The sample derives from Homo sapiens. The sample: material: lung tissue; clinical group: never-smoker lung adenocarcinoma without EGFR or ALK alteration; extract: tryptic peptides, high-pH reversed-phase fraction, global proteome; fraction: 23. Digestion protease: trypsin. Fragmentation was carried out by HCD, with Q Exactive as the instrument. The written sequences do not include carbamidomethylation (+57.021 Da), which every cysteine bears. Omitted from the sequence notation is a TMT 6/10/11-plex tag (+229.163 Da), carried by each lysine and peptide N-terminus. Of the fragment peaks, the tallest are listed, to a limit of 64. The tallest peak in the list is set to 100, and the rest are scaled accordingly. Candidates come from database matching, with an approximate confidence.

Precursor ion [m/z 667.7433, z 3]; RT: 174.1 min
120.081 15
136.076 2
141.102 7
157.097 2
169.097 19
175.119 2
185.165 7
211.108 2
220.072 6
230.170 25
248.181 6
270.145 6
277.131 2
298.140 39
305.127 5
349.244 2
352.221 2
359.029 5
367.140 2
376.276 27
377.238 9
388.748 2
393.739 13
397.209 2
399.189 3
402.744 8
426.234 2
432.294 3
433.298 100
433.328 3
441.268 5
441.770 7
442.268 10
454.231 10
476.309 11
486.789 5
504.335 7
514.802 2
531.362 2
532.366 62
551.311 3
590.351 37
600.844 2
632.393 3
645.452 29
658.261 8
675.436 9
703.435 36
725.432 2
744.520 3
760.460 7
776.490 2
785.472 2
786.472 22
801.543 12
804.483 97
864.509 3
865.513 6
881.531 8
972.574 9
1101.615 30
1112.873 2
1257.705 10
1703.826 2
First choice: FVNITPAEVGVLVGK
P(correct): 0.99
Calculated mass: 2000.2076 Da | Explained intensity: 80% | Cleavages seen: 13 of 14 | Protein match: Profilin-1 (PFN1, P07737) | Location: 40-54 | Species: Homo sapiens | Neutral mass: 2000.208 Da | Cleavage: one end was not made by the enzyme | Order not shown by the fragments: P6-A7
Peak labels: 120.081 -> immonium F; 141.102 -> internal-PA-CO; 157.097 -> internal-VG; 169.097 -> internal-PA; 230.170 -> tag ion; 270.145 -> internal-TPA; 298.140 -> internal-PAE; 349.244 -> a(1)+; 376.276 -> y(1)+; 377.238 -> b(1)+; 397.209 -> internal-PAEV; 399.189 -> internal-TPAE; 426.234 -> internal-NITP; 433.298 -> y(2)+; 454.231 -> internal-PAEVG; 476.309 -> b(2)+; 532.366 -> y(3)+; 590.351 -> b(3)+; 645.452 -> y(4)+; 675.436 -> a(4)+; 703.435 -> b(4)+; 744.520 -> y(5)+; 776.490 -> a(5)+; 786.472 -> b(5)-H2O+; 801.543 -> y(6)+; 804.483 -> b(5)+; 972.574 -> b(7)+; 1101.615 -> b(8)+; 1257.705 -> b(10)+